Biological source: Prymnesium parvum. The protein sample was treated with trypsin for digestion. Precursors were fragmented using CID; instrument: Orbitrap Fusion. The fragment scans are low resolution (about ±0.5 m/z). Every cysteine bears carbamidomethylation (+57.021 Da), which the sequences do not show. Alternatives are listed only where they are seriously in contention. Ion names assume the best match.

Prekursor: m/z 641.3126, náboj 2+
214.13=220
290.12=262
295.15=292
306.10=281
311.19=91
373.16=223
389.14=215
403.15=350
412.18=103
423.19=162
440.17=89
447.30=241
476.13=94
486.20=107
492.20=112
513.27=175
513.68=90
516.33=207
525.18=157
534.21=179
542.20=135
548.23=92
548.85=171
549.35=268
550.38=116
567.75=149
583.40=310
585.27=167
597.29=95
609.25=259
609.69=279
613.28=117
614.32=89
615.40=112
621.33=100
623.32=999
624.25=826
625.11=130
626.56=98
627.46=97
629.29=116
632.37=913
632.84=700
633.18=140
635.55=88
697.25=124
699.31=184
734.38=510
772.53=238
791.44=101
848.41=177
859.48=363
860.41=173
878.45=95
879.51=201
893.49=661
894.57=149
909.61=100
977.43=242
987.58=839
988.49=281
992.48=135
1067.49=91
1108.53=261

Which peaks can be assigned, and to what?
y2 290.12
b2 295.15
y3 403.15
b3 423.19
b4-H2O 492.20
y4 516.33
y9 2+ 567.75
b5-NH3 621.33
parent-H2O 2+ 632.37
y6 772.53
y7 859.48
y7 13C 860.41
b7 879.51
y8 987.58
y8 13C 988.49
b8 992.48

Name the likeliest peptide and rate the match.
FM(+15.99)QSQQLLDR
Match confidence: 99%
Could also be: none in contention

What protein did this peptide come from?
U-box domain-containing protein (AB1Y20_011561, A0AB34IGV7), residues 377 to 386.